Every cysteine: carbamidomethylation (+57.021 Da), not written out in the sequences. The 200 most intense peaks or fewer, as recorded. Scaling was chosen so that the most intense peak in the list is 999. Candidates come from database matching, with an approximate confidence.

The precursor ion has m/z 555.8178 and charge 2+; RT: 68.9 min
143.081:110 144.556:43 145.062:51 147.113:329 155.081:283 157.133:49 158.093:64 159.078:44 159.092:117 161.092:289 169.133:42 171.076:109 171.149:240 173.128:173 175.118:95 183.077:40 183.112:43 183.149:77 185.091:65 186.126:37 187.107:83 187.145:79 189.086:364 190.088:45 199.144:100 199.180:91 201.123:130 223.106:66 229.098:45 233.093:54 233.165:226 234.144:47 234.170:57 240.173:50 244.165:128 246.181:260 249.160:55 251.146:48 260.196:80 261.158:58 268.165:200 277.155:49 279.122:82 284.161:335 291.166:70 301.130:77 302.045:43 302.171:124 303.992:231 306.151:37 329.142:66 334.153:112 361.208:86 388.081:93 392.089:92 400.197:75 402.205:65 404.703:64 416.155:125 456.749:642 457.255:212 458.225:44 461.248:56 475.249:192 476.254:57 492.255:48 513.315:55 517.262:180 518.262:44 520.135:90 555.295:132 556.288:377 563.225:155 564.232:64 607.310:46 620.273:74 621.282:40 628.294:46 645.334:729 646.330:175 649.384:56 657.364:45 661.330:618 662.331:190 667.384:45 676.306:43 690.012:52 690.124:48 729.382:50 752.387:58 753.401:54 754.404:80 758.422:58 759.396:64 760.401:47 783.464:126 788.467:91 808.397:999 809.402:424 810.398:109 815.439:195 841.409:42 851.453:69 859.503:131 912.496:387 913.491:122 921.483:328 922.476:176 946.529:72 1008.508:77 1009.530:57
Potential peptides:
- VVPGLPSGWAK, 0.99
Modified residues: none; Theoretical neutral mass: 1109.6233 Da; Precursor mass error: -2.1 ppm; Intensity explained: 23%; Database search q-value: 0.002; Source protein: Ubiquitin carboxyl-terminal hydrolase 8 (USP8, Q0IIM6); Organism: Bos taurus; Precursor neutral mass: 1109.621 Da; Order not shown by the fragments: P6-S7, G8-A10
Peak annotations: y1 147.113 | immonium W 159.092 | a2 171.149 | b2 199.144 | y2-NH3 201.123 | int. PGL 268.165 | y9(2+) 456.749 | y9(2+) 13C 457.255 | y4 461.248 | y6 645.334 | y7 758.422 | y8 815.439 | y9 912.496
Likely also present: TSIFWNDVK/2 at m/z 555.29, with b2 189.086 | y2 246.181 | b3 302.171 | y3 361.208 | y4 475.249 | y5 661.330 | y6 808.397 | y7 921.483 | y8 1008.508

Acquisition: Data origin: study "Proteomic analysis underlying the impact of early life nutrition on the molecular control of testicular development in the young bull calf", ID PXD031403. The sample is from Bos taurus. Sample details: material: testes parenchyma. The digesting enzyme was trypsin. Mass spectrometer: Q Exactive. Fragmentation method: HCD.